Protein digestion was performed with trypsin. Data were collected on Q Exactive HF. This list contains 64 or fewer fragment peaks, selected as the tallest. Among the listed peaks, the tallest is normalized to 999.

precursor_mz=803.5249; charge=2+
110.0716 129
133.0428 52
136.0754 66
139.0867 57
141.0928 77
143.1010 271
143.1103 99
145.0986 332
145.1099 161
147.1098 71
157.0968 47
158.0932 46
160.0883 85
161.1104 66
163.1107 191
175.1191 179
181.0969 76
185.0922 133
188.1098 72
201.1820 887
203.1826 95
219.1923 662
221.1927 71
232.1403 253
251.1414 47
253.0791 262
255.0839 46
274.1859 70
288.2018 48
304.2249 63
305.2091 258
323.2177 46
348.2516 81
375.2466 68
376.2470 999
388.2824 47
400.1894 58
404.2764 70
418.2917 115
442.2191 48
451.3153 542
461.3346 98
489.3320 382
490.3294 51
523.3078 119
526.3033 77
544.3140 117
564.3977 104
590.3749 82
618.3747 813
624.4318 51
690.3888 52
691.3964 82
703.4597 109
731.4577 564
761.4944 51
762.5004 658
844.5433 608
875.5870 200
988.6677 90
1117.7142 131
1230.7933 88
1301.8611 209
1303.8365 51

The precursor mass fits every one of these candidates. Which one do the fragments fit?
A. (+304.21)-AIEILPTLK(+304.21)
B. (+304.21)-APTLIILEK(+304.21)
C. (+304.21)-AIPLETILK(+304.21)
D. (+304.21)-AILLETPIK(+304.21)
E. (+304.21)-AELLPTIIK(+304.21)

Answer: A
How many b and y ions does each candidate match? 12 for A, 3 for B, 6 for C, 8 for D and 8 for E.

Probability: 0.99
Peak assignments:
| m/z | ion |
|---|---|
| 451.3153 | y(1) |
| 564.3977 | y(2) |
| 762.5004 | y(4) |
| 875.5870 | y(5) |
| 988.6677 | y(6) |
| 1117.7142 | y(7) |
| 1230.7933 | y(8) |
| 376.2470 | b(1) |
| 489.3320 | b(2) |
| 618.3747 | b(3) |
| 731.4577 | b(4) |
| 844.5433 | b(5) |
| 348.2516 | a(1) |
| 461.3346 | a(2) |
| 590.3749 | a(3) |
| 703.4597 | a(4) |
| 305.2091 | intact tag |